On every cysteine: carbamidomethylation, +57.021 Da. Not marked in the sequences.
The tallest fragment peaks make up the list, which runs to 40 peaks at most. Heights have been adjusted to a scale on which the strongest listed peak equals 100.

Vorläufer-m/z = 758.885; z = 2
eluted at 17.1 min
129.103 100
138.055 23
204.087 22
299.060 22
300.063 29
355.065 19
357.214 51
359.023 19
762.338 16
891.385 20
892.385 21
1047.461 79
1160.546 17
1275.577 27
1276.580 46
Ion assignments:
762.338 → y6
891.385 → y7
1047.461 → y9
1160.546 → y10
1275.577 → y11
357.214 → b3
892.385 → y7 M+1
Best hit: LKDIGVENTEENR
Confidence: 0.90
Theoretical neutral mass: 1515.7529 Da
Backbone bonds with an ion: 5 of 12
Taxon: Nezara viridula
Observed mass: 1515.755 Da
Stretches of unproven order: L1-K2, G5-V6, N8-R13

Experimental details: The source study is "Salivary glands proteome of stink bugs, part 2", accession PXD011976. Source species: Nezara viridula. Conditions of this sample: material: salivary glands; sex and stage: mature female; extract: soluble protein extract, trypsin digest. Protease for the digest: trypsin. Recorded on Q Exactive Plus.